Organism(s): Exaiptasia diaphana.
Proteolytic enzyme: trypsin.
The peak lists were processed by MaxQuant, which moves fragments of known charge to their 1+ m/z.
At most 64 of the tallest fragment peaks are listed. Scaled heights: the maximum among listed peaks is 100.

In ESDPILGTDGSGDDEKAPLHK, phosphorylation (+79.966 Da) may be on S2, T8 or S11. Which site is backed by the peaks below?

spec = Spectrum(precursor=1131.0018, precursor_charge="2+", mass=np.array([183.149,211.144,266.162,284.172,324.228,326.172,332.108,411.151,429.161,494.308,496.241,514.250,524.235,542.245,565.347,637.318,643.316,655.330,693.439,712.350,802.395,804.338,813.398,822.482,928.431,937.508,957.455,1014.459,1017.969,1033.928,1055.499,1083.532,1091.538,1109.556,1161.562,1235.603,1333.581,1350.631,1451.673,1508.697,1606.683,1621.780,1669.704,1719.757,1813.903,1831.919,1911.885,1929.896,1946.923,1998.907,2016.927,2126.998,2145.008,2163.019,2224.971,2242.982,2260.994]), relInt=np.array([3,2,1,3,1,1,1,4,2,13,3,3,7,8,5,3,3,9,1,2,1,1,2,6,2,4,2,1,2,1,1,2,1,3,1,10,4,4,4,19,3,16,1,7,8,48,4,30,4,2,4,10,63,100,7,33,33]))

b8+ at 813.398, b9+ at 928.431 and y12+ at 1333.581 can be matched with the modification on S11, but not with it on T8. Looking at b5+ at 542.245, b6+ at 655.330 and y18+ at 1929.896, the match is with S11, not with S2. The modification resides on S11; written in full, ESDPILGTDGS[Phospho]GDDEKAPLHK.

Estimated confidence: high
Peaks accounted for:
* 183.149 = int. PI-CO
* 211.144 = int. PI
* 266.162 = y2-H2O+
* 284.172 = y2+
* 324.228 = int. PIL
* 326.172 = int. DPI
* 332.108 = b3+
* 411.151 = b4-H2O+
* 429.161 = b4+
* 494.308 = y4+
* 514.250 = a5+
* 524.235 = b5-H2O+
* 542.245 = b5+
* 565.347 = y5+
* 637.318 = b6-H2O+
* 655.330 = b6+
* 693.439 = y6+
* 712.350 = b7+
* 813.398 = b8+
* 822.482 = y7+
* 928.431 = b9+
* 937.508 = y8+
* 1014.459 = y19-NH3++
* 1091.538 = y10-H2O+
* 1109.556 = y10+
* 1235.603 = y12-H3PO4+
* 1333.581 = y12+
* 1350.631 = y13-H3PO4+
* 1451.673 = y14-H3PO4+
* 1508.697 = y15-H3PO4+
* 1606.683 = y15+
* 1621.780 = y16-H3PO4+
* 1669.704 = b17-H3PO4+
* 1719.757 = y16+
* 1831.919 = y18-H3PO4+
* 1911.885 = y18-H2O+
* 1929.896 = y18+
* 2016.927 = b20-H3PO4+
* 2260.994 = p+